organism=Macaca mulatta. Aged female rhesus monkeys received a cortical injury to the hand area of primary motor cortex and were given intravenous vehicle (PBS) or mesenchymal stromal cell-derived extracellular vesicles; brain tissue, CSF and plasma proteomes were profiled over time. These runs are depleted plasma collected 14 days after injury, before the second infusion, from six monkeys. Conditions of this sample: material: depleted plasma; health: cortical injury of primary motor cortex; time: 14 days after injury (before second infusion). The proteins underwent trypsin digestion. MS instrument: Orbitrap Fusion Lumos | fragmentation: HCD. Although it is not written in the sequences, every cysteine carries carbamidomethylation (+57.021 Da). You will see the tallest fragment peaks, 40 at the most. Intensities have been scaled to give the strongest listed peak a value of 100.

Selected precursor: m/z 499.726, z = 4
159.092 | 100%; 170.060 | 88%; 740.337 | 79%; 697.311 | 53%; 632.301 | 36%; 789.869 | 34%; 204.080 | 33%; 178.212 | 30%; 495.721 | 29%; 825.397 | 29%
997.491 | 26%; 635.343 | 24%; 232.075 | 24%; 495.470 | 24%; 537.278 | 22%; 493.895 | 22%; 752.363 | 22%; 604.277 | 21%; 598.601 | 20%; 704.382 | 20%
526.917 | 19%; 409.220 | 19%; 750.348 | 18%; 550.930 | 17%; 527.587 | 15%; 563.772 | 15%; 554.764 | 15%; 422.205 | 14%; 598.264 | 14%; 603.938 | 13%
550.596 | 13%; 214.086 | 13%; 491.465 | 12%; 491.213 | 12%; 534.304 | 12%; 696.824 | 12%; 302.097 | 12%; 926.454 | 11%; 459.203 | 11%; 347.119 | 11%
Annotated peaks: imm(W) at 159.092, internal CA-CO at 204.080, internal CA at 232.075, b2 at 347.119, y3 at 409.220, y12+++ at 493.895, precursor-NH3++++ at 495.470, precursor-NH3++++ iso1 at 495.721, y13+++ at 526.917, y4 at 537.278, y14+++ at 550.596, y14+++ iso1 at 550.930, y9-H2O++ at 554.764, y9++ at 563.772, y15+++ at 603.938, y15+++ iso1 at 604.277, y10++ at 632.301, y11++ at 696.824, y5 at 697.311, y12++ at 740.337, y13++ at 789.869, y6 at 825.397, y7 at 926.454, y8 at 997.491
Sequences that fit:
#1 WCAVSEHEATKCQSFR - almost certain
Modified residues: only the fixed ones | Molecular formula: C84H126N26O27S2 | Matched intensity: 67% | Bond coverage: 13 of 15 | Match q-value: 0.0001 | Measured neutral mass: 1994.875 Da | Order not fixed by the main ion series: S14-R16